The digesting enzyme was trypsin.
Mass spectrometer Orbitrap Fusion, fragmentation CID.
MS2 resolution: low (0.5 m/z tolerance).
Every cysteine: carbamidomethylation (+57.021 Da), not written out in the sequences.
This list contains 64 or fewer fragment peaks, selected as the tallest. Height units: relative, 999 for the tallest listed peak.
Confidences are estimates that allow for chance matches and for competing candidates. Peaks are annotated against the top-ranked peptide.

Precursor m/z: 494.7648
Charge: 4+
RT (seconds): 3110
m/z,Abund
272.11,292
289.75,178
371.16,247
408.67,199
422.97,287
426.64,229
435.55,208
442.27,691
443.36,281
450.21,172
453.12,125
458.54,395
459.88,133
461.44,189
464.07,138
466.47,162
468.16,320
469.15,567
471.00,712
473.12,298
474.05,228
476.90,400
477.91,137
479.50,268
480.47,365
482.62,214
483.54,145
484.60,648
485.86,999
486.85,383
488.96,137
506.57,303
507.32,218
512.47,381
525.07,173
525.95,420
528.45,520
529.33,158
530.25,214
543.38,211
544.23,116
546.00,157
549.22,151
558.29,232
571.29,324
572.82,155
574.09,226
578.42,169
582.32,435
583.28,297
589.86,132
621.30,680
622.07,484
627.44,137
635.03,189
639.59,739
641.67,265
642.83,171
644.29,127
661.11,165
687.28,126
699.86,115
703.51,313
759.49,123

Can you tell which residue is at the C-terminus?
That is arginine (R).

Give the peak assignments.
272.11 y2 | 371.16 y3 | 442.27 y4 | 571.29 y5 | 464.07 y8 2+ | 528.45 y9 2+ | 461.44 b7 2+ | 525.95 b8 2+ | 582.32 b9 2+ | 639.59 b10 2+ | 703.51 b11 2+ | 512.47 b12 3+ | 443.36 y4 isotope

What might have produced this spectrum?
HNDRWLVELNQEAVPR [very strong, 98%]

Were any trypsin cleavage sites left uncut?
Total missed: 1 (after R4).

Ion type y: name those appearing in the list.
y2, y3, y4, y5, y8 and y9.

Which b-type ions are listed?
b7, b8, b9, b10, b11 and b12.

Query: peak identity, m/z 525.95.
That's b8 2+ at m/z 525.95, in other words the first 8 residues (HNDRWLVE), charge 2+.